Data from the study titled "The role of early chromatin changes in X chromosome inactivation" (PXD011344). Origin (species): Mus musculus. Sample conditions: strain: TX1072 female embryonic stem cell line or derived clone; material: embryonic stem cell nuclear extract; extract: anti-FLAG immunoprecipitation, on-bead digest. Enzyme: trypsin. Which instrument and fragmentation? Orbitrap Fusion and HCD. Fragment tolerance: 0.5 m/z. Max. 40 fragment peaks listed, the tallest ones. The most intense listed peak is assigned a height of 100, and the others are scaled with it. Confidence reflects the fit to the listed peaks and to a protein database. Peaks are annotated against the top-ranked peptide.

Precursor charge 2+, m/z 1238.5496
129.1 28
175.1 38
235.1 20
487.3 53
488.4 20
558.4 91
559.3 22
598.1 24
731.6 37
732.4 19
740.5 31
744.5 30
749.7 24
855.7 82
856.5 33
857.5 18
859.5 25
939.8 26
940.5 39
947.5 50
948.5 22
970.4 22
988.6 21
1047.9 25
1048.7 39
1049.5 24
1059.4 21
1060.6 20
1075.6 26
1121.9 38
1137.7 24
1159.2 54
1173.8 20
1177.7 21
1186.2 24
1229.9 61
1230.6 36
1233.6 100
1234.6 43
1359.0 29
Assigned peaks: y1 +R = 175.1, y4 +PSK = 487.3, y5 +A = 558.4, y7 +AD = 744.5, y8 +D = 859.5, y9 +E = 988.6, y10 +S = 1075.6, y12 +GT = 1233.6, y18^2 = 939.8, y20^2 +TD = 1047.9, y21^2 +F = 1121.9, b2 +SF = 235.1, b9 = 970.4, y22-H2O^2 = 1186.2, p-H2O^2 = 1229.9, y4 iso1 = 488.4, y5 iso1 = 559.3, y12 iso1 = 1234.6
Best candidate: SFFTDGSLDSWGTSEDADAPSKR, 0.99
Molecular formula: C106H154N28O41; Bonds covered: 12 of 22; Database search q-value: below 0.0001; Source protein: Rho GTPase-activating protein 23 (Arhgap23, Q69ZH9); Protein positions: 649-671; Taxon: Mus musculus